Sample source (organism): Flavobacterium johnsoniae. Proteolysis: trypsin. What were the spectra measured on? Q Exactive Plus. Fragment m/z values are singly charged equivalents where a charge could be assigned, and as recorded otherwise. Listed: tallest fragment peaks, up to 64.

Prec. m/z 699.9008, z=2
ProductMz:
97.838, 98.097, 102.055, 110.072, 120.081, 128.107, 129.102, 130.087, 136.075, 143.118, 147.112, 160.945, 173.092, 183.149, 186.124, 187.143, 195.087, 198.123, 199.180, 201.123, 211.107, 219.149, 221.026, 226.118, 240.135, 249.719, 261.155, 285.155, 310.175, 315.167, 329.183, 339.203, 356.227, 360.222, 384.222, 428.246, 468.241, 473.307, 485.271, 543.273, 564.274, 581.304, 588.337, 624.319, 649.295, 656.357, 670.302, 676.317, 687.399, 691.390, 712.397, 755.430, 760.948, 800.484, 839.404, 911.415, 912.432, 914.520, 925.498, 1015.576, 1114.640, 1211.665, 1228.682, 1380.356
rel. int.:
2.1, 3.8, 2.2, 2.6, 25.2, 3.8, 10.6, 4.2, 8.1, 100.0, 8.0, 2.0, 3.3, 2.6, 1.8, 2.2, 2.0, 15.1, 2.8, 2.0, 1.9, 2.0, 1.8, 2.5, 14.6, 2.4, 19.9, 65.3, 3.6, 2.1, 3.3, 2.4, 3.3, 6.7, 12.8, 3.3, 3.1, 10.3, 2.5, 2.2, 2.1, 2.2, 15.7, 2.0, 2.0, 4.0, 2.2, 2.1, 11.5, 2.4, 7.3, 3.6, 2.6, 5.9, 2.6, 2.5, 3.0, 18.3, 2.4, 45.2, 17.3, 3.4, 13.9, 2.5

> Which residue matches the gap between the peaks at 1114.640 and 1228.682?
A difference of 114.042 is observed; it matches asparagine (N), residue mass 114.043.

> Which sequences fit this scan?
[+57.0215]-LNVTNLVDLVNK
Confidence: high, 85%

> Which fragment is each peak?
129.10 is y1-H2O, 130.09 is y1-NH3, 143.12 is a1, 147.11 is y1, 201.12 is int VT, 261.16 is y2, 285.16 is b2, 315.17 is int NVT, 329.18 is int TNL, 356.23 is a3, 360.22 is y3, 384.22 is b3, 428.25 is int VTNL, 468.24 is b4-NH3, 473.31 is y4, 485.27 is b4, 581.30 is b5-H2O, 588.34 is y5, 687.40 is y6, 691.39 is prec-NH3^2, 712.40 is b6, 800.48 is y7, 914.52 is y8, 1015.58 is y9, 1114.64 is y10, 1211.67 is y11-NH3, 1228.68 is y11

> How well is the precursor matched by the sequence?
From the calculated m/z, 699.9012, an error of -0.6 ppm follows.

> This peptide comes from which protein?
DNA-binding response regulator (BKM63_09940, A0A1J7CK67), residues 191 to 202; it is shared, with other genes numbering 1.